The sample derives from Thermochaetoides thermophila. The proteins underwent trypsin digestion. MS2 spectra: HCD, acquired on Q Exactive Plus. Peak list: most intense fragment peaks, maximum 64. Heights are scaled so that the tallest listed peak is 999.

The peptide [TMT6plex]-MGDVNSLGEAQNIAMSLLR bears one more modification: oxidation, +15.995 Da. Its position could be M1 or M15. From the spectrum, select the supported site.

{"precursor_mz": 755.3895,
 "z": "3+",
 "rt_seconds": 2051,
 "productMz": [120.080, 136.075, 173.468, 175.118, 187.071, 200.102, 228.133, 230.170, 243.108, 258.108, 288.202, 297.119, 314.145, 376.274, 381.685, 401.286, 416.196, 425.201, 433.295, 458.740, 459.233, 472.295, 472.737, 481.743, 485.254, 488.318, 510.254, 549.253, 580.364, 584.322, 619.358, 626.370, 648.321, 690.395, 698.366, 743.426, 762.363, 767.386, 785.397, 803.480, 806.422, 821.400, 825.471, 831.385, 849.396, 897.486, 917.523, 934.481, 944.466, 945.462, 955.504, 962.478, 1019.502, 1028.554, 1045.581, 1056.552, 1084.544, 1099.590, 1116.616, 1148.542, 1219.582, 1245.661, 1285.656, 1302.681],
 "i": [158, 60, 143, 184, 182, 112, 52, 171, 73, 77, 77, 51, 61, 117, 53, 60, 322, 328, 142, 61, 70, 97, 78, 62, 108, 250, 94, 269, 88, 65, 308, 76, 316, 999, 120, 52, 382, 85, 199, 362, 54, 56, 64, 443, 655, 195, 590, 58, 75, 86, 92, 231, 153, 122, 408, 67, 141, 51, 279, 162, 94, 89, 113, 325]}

The modification is on M1: [TMT6plex]-M[Oxidation]GDVNSLGEAQNIAMSLLR. Looking at y6 at 690.395, b6 at 849.396 and y8 at 917.523, the match is with M1, not with M15.

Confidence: confident
Ions assigned: 175.118 y1, 187.071 GE internal, 200.102 AQ internal, 228.133 NI internal, 230.170 cleaved tag, 243.108 QN internal, 258.108 GEA internal, 288.202 y2, 314.145 AQN internal, 401.286 y3, 485.254 b3-CH4SO, 488.318 y4, 549.253 b3, 584.322 b4-CH4SO, 619.358 y5, 648.321 b4, 690.395 y6, 698.366 b5-CH4SO, 762.363 b5, 785.397 b6-CH4SO, 803.480 y7, 821.400 a6, 831.385 b6-H2O, 849.396 b6, 917.523 y8, 934.481 a7, 945.462 b7-NH3, 955.504 b8-CH4SO, 962.478 b7, 1019.502 b8, 1028.554 y9-NH3, 1045.581 y9, 1084.544 b9-CH4SO, 1099.590 y10-NH3, 1116.616 y10, 1148.542 b9, 1219.582 b10, 1245.661 y11, 1285.656 y12-NH3, 1302.681 y12